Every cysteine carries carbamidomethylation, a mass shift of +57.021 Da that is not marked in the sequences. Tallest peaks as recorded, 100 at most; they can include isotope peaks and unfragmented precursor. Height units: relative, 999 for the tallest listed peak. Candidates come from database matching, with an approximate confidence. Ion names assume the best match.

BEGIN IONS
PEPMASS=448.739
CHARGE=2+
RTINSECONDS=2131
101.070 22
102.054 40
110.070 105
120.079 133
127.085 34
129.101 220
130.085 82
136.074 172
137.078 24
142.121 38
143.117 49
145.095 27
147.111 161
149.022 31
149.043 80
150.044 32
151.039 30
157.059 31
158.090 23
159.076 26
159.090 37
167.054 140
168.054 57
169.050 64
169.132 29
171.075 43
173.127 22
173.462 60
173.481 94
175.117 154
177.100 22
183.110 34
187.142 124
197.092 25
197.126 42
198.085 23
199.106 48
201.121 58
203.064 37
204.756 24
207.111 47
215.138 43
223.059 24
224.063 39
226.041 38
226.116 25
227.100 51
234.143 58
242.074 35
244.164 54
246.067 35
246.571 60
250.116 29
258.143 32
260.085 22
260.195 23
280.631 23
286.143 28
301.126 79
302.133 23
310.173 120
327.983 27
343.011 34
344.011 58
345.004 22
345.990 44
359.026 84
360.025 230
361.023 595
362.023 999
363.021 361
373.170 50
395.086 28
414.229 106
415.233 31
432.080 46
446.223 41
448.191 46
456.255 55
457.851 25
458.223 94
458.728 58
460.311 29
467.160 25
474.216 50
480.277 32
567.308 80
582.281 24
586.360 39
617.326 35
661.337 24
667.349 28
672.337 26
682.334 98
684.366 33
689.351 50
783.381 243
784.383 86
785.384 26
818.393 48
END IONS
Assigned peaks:
* 129.101 = y1-H2O
* 130.085 = y1-NH3
* 136.074 = Y immonium
* 137.078 = Y immonium iso1
* 147.111 = y1
* 187.142 = a2
* 197.126 = b2-H2O
* 215.138 = b2
* 310.173 = y2
* 446.223 = a5
* 474.216 = b5
* 480.277 = y4
* 567.308 = y5
* 682.334 = y6
* 783.381 = y7
* 784.383 = y7 iso1
* 785.384 = y7 iso2
Sequence: ITDSGLYK
Chance of being right: 99%
Monoisotopic mass: 895.4651 Da | Intensity explained: 22% | Bond coverage: 7 of 7 | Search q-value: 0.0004 | Order not fixed by the main ion series: none

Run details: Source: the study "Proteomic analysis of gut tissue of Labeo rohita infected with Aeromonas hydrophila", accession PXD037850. Sample from Labeo rohita. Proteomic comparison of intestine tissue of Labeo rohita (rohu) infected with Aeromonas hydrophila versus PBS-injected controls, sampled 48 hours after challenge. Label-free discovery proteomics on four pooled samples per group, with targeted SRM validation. Sample details: material: intestine tissue; treatment: vehicle (PBS injection); time: 48 hours post infection. Enzyme: trypsin. The instrument was Orbitrap Fusion, and the fragmentation method was HCD.